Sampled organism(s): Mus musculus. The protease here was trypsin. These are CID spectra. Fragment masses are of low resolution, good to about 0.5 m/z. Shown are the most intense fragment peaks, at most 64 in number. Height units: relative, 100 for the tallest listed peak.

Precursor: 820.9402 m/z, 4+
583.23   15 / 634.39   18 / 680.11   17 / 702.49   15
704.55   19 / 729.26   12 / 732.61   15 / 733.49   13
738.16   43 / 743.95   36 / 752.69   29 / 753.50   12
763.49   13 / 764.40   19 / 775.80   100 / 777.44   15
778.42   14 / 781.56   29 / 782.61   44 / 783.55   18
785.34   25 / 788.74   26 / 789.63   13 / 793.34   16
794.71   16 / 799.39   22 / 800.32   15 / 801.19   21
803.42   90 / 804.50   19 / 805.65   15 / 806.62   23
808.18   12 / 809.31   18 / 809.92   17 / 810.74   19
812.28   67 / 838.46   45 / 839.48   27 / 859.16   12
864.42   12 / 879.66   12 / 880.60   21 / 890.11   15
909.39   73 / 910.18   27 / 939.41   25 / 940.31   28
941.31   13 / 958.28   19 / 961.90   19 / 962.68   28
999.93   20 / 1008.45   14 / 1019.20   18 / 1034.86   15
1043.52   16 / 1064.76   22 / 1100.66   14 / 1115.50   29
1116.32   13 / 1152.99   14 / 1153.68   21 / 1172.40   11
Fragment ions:
781.56,y6
838.46,y7 +G
939.41,y8 +T
1153.68,y10 +TL
909.39,b14 2+
1008.45,b16 2+ +PT
1064.76,b17 2+ +L
1115.50,b18 2+ +T
839.48,y7 iso1
Peptide: [TMT6plex]-VYIYLQRPAGIDPTPTLTLTGQDEFSR
Reliability: 90%
Error: -0.8 ppm
Intensity explained: 19%
Cleavages seen: 7 of 26
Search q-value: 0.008
Source protein: Integrin alpha-5 (Itga5, P11688)
Organism: Mus musculus
Precursor neutral mass: 3279.732 Da
Order not fixed by the main ion series: V1-T14, P15-T16, Q22-R27